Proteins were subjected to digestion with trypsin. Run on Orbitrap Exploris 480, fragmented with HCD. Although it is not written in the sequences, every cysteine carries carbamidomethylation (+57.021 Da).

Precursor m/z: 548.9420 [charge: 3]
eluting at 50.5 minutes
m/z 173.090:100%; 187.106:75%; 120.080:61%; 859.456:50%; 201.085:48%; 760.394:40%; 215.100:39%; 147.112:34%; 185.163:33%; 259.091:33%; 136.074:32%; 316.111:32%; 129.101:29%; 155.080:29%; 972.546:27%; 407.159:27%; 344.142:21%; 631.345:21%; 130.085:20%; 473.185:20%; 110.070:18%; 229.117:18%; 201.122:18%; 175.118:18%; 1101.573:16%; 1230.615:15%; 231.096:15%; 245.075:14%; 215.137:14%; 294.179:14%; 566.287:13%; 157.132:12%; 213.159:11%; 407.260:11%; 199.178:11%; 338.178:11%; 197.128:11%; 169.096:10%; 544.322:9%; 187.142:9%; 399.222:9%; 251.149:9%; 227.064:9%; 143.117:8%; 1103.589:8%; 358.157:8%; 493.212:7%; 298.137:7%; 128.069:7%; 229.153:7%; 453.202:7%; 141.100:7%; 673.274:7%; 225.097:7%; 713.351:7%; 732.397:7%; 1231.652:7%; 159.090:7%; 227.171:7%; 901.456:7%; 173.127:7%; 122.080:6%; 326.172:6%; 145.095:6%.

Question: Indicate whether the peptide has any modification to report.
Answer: No, there is none to report.

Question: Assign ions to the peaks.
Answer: 147.112 y1 +K; 294.179 y2 +F; 407.260 y3 +L; 544.322 y4 +H; 631.345 y5 +S; 760.394 y6 +E; 859.456 y7 +V; 972.546 y8 +I; 1101.573 y9 +E; 1230.615 y10 +E; 201.085 b2 +AE; 316.111 b3 +D; 673.274 b6 +VEE; 129.101 y1-H2O; 130.085 y1-NH3; 173.090 a2; 185.163 internal IV-CO; 187.106 internal DV-CO; 201.122 internal VE-CO; 213.159 internal IV; 215.100 internal DV; 225.097 internal SH; 227.064 internal ED-H2O; 229.117 internal VE; 231.096 internal EE-CO; 245.075 internal ED; 251.149 internal HL; 259.091 internal EE; 338.178 internal SHL; 344.142 internal EDV; 358.157 internal VEE; 453.202 internal VESH; 473.185 internal EDVE; 110.070 imm. H; 120.080 imm. F

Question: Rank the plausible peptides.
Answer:
1. AEDVEEIVESHLFK (99%)